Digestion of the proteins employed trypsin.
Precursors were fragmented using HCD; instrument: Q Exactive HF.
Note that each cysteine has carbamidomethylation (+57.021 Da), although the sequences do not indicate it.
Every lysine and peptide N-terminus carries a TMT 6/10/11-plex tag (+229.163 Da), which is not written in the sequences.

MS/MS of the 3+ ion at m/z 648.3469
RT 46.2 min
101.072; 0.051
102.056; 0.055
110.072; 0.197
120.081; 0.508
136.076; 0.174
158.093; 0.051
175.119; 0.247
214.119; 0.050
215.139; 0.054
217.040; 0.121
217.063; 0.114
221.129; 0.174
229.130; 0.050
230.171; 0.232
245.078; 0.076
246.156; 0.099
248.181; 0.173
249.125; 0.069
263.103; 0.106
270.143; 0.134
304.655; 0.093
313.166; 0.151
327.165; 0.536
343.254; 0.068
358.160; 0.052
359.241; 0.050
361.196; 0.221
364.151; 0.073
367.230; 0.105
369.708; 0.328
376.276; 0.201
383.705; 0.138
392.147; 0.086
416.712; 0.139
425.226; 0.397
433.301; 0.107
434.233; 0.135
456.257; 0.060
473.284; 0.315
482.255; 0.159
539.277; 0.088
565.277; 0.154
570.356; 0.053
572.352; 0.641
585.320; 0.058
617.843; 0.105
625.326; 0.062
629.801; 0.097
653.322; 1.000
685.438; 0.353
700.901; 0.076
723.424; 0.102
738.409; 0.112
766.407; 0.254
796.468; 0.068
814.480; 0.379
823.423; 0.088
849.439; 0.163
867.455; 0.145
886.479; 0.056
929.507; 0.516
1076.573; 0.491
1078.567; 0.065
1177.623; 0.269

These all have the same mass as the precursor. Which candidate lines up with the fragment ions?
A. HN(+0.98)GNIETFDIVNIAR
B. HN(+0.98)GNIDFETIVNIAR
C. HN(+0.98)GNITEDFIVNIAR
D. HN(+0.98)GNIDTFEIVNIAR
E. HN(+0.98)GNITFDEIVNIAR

E

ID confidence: firm, 99%
Assigned peaks:
Imm-E: 102.06
Imm-H: 110.07
Imm-F: 120.08
y_1-17: 158.09
y_1: 175.12
int VN: 214.12
int IT: 215.14
int TF-28: 221.13
y_2-17: 229.13
cleaved tag: 230.17
int DE: 245.08
y_2: 246.16
int TF: 249.13
int FD: 263.10
b_3^2: 270.14
b_4^2: 327.17
int DEI: 358.16
y_3: 359.24
int TFD: 364.15
b_1: 367.23
b_5^2: 383.71
int FDE: 392.15
b_6-18^2: 425.23
b_6^2: 434.23
y_4-17: 456.26
y_4: 473.28
b_2: 482.26
b_3: 539.28
b_8^2: 565.28
y_5: 572.35
a_4: 625.33
b_9^2: 629.80
b_4: 653.32
y_6: 685.44
a_5: 738.41
b_5: 766.41
y_7-18: 796.47
y_7: 814.48
b_13^2: 849.44
b_6: 867.46
y_8: 929.51
y_9: 1076.57
y_10: 1177.62